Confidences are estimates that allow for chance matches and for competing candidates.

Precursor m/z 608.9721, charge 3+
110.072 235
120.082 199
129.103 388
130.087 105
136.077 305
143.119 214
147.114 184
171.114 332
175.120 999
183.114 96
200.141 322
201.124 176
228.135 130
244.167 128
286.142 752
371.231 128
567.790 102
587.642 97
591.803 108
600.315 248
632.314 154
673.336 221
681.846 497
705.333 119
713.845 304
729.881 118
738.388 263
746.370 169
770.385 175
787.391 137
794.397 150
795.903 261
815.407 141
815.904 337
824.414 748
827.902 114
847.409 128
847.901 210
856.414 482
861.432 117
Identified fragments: 175.120 is y1, 567.790 is y8^2, 632.314 is y9^2, 713.845 is y10^2, 770.385 is y11^2, 827.902 is y12^2, 856.414 is y13^2, 171.114 is b2, 286.142 is b3, 600.315 is y9-CH4SO^2, 681.846 is y10-CH4SO^2, 705.333 is y10-NH3^2, 738.388 is y11-CH4SO^2, 795.903 is y12-CH4SO^2, 824.414 is y13-CH4SO^2, 847.409 is y13-H2O^2, 847.901 is y13-NH3^2, 143.119 is a2, 587.642 is precursor-CH4SO^3, 136.077 is Y immonium
Hits:
- LGDLYEEEM[+15.9949]RELRR	confident
PTMs: oxidation on M9
Calculated monoisotopic mass: 1823.8836 Da
Share of listed intensity explained: 64%
Bonds covered: 7 of 13
From protein: Vimentin (VIM, P08670)
Position in protein: 146-159
Protein's organism: Homo sapiens
Precursor neutral mass: 1823.894 Da

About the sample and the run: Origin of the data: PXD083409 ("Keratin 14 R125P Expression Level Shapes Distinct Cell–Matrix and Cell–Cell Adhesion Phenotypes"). Species of origin: Homo sapiens. Sample conditions: material: integrin adhesion complexes from keratinocytes; time: 72 h culture; extract: DTBP-crosslinked integrin adhesion complex isolation, in-gel trypsin digestion. The protease used was trypsin. Note that the instrument was Q Exactive HF.